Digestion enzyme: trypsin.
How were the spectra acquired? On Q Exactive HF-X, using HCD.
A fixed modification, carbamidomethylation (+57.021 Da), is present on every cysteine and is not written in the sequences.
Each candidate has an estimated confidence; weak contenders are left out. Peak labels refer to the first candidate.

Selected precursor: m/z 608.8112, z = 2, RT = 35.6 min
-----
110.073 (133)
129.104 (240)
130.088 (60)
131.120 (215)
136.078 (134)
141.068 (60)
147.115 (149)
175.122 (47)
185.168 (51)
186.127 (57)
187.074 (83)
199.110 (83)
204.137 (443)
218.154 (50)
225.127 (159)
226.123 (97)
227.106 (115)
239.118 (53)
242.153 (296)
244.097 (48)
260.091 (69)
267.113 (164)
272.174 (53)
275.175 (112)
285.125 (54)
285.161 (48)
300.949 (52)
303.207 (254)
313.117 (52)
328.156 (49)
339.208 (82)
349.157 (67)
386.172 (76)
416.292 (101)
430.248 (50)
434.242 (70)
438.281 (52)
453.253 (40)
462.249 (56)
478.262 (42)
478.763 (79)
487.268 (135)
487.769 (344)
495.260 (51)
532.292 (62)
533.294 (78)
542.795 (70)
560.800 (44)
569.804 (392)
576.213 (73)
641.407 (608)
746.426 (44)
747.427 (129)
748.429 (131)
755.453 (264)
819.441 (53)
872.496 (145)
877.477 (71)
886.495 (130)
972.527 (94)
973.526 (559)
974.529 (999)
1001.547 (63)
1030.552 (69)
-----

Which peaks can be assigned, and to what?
[(147.115, "y1 +K"), (204.137, "y2 +G"), (303.207, "y3 +V"), (416.292, "y4 +I"), (641.407, "y6 +PQ"), (755.453, "y7 +N"), (886.495, "y8 +M"), (973.526, "y9 +S"), (487.268, "y9^2"), (1030.552, "y10 +G"), (187.074, "b2 +AN(+0.98)"), (244.097, "b3 +G"), (576.213, "b6 +SMN"), (129.104, "y1-H2O"), (130.088, "y1-NH3"), (186.127, "y2-H2O"), (478.262, "y9-H2O^2"), (313.117, "b4-H2O"), (260.091, "internal N(+0.98)GS"), (339.208, "internal PQI"), (438.281, "internal PQIV"), (453.253, "internal NPQI")]

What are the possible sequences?
AN(+0.98)GSMNPQIVGK - confident

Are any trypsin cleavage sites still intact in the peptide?
None were missed.

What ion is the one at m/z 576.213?
mz=576.213; ion=b6; description=the first 6 residues (ANGSMN), charge 1+

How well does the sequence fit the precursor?
Taking 608.8032 as the calculated m/z, the error equals +13.2 ppm.